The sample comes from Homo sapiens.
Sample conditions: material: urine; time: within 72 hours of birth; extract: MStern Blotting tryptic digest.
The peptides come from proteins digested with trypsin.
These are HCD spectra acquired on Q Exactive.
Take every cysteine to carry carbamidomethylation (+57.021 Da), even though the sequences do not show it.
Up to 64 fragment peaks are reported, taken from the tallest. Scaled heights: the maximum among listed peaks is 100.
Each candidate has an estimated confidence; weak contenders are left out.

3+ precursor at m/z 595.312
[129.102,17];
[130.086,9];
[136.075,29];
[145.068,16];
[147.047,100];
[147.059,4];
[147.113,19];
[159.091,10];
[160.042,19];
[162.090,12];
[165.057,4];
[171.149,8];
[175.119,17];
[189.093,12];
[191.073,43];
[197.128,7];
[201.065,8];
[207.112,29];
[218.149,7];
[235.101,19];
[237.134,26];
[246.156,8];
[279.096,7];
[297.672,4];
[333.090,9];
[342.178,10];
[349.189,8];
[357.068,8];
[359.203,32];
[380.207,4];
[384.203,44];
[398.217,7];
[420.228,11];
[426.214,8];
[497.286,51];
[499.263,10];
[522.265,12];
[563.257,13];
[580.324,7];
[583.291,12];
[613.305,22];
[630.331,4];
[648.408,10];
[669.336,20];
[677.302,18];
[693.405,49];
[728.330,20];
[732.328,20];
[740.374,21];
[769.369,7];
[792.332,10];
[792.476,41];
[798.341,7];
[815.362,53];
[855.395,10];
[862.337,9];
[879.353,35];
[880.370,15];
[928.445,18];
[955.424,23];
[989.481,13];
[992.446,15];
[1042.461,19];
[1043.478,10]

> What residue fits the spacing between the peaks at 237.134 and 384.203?
The separation is 147.069, consistent with phenylalanine (F) at residue mass 147.068.

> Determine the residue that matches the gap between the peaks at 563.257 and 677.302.
Gap 114.045: asparagine (N), residue mass 114.043.

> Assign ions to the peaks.
y1 +R 175.119, y3 +PS 359.203, y5 +GM[Oxidation] 563.257, y6 +N 677.302, y7 +D 792.332, y8 +S 879.353, y9 +I 992.446, b2 +VH 237.134, b3 +F 384.203, b4 +L 497.286, b5(2+) +P 297.672, b6 +V 693.405, b7 +V 792.476, y3-17 342.178, y5-64 499.263, y6-64 613.305, y7-64 728.330, y8-64 815.362, y8-17 862.337, y9-64 928.445, int(HFL) 398.217

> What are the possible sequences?
VHFLPVVISDNGM[Oxidation]PSR
Conf.: confident
Likely interfering peptide: GDYDAFFEAR, 2+, precursor 595.76. Ions: y2 246.156, y4 522.265, y5 669.336, y6 740.374, y7 855.395